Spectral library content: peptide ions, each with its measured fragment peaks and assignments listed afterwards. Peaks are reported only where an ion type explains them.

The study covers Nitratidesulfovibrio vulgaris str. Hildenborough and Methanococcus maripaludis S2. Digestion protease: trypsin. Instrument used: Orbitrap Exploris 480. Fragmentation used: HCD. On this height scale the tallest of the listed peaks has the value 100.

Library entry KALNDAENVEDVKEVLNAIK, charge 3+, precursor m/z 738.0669
- 102.055; 10% immonium E
- 129.102; 100% y1-H2O+
- 130.087; 15% y1-NH3+
- 147.113; 32% y1+
- 200.140; 11% b2+
- 260.198; 12% y2+
- 445.278; 10% y4+
- 457.788; 10% y8++
- 507.326; 13% y9++
- 507.825; 14% y9++ M+1
- 542.292; 11% b5+
- 558.367; 9% y5+
- 732.400; 13% precursor-NH3+++
- 742.374; 14% b7+
- 778.391; 8% b14++
- 786.476; 31% y7+
- 828.419; 10% a8+
- 856.416; 24% b8+
- 884.952; 9% y16-NH3++
- 914.571; 22% y8+
- 941.979; 12% y17-NH3++
- 1128.668; 9% y10+
- 1199.558; 21% b11+
- 1200.557; 21% b11+ M+1
- 1257.701; 12% y11+
- 1298.624; 11% b12+
- 1299.632; 12% b12+ M+1
ID confidence: secure

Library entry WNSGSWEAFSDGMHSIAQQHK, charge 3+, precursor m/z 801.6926
- 110.072; 29% immonium H
- 120.081; 10% immonium F
- 129.103; 13% y1-H2O+
- 147.114; 7% y1+
- 159.092; 100% immonium W
- 266.162; 6% y2-H2O+
- 284.104; 45% b2-NH3+
- 284.170; 15% y2+
- 301.131; 22% b2+
- 316.131; 5% internal WE
- 371.137; 6% b3-NH3+
- 388.163; 6% b3+
- 474.757; 6% y8++
- 515.188; 7% b5-NH3+
- 540.296; 6% y4+
- 568.788; 11% y10++
- 611.329; 21% y5+
- 669.816; 13% y12++
- 724.418; 8% y6+
- 743.353; 19% y13++
- 769.867; 6% y14-H2O++
- 770.366; 7% y14-NH3++
- 778.871; 36% y14++
- 811.446; 25% y7+
- 834.386; 11% y15-H2O++
- 843.393; 29% y15++
- 927.925; 5% y16-NH3++
- 936.432; 20% y16++
- 948.507; 17% y8+
- 979.946; 11% y17++
- 1008.462; 15% y18++
- 1042.973; 7% y19-H2O++
- 1051.983; 36% y19++
- 1100.491; 8% y20-NH3++
- 1109.005; 15% y20++
- 1136.567; 17% y10+
- 1251.590; 7% y11+
- 1338.631; 15% y12+
- 1485.701; 8% y13+
- 1556.745; 6% y14+
ID confidence: secure